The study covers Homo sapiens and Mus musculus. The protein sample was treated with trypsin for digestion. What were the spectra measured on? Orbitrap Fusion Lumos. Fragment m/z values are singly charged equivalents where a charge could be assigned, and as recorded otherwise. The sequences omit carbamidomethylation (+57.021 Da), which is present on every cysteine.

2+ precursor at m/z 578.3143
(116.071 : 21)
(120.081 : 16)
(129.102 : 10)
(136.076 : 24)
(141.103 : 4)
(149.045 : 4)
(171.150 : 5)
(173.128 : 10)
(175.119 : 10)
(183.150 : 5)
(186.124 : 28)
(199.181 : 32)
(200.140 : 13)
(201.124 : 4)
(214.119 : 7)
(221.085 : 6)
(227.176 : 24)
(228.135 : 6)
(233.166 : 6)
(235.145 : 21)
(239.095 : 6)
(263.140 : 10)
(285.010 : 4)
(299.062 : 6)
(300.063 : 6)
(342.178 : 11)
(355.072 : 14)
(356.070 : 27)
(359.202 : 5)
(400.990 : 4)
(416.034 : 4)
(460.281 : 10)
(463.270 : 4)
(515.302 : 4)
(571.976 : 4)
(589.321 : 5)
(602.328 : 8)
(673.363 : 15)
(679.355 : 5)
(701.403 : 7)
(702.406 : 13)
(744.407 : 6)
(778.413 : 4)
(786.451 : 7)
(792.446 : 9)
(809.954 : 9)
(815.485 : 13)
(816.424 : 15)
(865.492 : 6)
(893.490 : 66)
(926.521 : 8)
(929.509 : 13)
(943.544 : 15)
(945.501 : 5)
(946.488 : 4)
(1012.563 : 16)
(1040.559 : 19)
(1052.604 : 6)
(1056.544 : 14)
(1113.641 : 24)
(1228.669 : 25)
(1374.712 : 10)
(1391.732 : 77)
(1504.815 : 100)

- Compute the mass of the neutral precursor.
  The m/z less the proton mass (1.00728), all multiplied by 2, is 1154.614 Da.

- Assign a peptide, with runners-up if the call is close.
  VYTIRPYFP
Probability: 0.99

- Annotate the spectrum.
  116.071,y1
120.081,imm. F
136.076,imm. Y
235.145,a2
263.140,b2
679.355,y5
792.446,y6
865.492,a7
893.490,b7
1012.563,a8
1040.559,b8
1056.544,y8